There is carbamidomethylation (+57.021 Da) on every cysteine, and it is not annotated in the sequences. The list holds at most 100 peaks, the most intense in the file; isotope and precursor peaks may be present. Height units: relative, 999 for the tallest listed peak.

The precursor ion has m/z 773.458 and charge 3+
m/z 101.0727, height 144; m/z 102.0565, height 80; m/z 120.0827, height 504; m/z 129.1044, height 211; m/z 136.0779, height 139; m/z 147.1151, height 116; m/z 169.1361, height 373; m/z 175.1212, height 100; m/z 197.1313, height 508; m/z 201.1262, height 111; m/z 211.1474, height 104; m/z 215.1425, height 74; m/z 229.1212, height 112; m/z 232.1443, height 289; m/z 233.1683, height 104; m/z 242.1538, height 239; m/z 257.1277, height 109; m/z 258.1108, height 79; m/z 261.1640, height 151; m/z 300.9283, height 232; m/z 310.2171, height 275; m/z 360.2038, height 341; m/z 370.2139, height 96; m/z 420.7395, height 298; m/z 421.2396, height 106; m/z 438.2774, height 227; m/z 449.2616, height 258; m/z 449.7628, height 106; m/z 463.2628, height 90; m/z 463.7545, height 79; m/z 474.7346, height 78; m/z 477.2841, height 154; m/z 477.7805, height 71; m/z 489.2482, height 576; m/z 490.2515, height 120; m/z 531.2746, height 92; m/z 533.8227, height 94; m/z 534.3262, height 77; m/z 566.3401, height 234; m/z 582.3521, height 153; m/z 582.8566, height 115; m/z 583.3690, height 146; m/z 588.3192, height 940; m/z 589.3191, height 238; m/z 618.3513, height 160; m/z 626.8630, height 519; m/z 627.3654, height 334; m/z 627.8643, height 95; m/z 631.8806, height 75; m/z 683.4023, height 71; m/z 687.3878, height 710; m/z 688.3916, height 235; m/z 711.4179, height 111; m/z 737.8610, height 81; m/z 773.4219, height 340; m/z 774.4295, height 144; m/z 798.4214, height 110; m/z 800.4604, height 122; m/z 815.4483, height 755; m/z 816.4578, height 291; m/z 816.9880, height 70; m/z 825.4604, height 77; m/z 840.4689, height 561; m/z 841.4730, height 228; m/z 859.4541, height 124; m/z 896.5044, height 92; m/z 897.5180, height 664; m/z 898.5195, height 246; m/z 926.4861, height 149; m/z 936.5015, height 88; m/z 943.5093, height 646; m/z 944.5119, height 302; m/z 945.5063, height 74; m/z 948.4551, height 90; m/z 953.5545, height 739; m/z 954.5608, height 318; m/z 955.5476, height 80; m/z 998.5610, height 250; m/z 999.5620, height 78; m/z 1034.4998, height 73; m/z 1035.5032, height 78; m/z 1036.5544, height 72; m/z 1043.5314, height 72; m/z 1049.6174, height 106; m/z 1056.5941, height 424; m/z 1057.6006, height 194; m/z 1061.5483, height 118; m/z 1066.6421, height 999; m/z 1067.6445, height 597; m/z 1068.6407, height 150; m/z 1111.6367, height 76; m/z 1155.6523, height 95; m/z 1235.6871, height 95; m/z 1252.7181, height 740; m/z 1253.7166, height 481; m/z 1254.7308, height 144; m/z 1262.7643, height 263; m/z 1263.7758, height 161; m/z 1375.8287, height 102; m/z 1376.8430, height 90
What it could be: {"KINNIQEILPVLQQVVEQGR": 0.99}
PTMs: none | Formula: C102H176N30O31 | Calculated monoisotopic mass: 2317.3118 Da | Bonds covered: 15 of 19 | Stretches of unproven order: K1-I5
Annotation:
101.0727  Imm-Q
102.0565  Imm-E
169.1361  internal PV-CO
175.1212  y1
197.1313  internal PV
201.1262  internal VE-CO
211.1474  internal LP
229.1212  internal VE
232.1443  y2
242.1538  internal IQ
257.1277  internal QQ
258.1108  internal QE
310.2171  internal LPV
360.2038  y3
370.2139  internal LQQ
420.7395  b7++
421.2396  b7++ isotope
438.2774  internal PVLQ
477.2841  b8++
489.2482  y4
490.2515  y4 isotope
533.8227  b9++
534.3262  b9++ isotope
566.3401  b5-NH3
582.3521  b10++
582.8566  b10++ isotope
583.3690  b5
588.3192  y5
589.3191  y5 isotope
618.3513  y11-NH3++
626.8630  y11++
627.3654  y11++ isotope
627.8643  y11++ 2nd isotope
631.8806  b11++
683.4023  y12++
687.3878  y6
688.3916  y6 isotope
711.4179  b6
798.4214  y7-NH3
815.4483  y7
816.4578  y7 isotope
840.4689  b7
841.4730  b7 isotope
926.4861  y8-NH3
943.5093  y8
944.5119  y8 isotope
953.5545  b8
954.5608  b8 isotope
1049.6174  b9-NH3
1056.5941  y9
1057.6006  y9 isotope
1066.6421  b9
1067.6445  b9 isotope
1068.6407  b9 2nd isotope
1235.6871  y11-NH3
1252.7181  y11
1253.7166  y11 isotope
1254.7308  y11 2nd isotope
1262.7643  b11
1263.7758  b11 isotope

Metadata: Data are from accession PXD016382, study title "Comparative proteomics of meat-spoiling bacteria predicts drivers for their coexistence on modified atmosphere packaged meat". The sample: material: bacterial cells; medium: meat simulation medium; time: exponential growth phase. Enzyme: trypsin. Acquisition details: instrument Q Exactive HF-X, fragmentation HCD.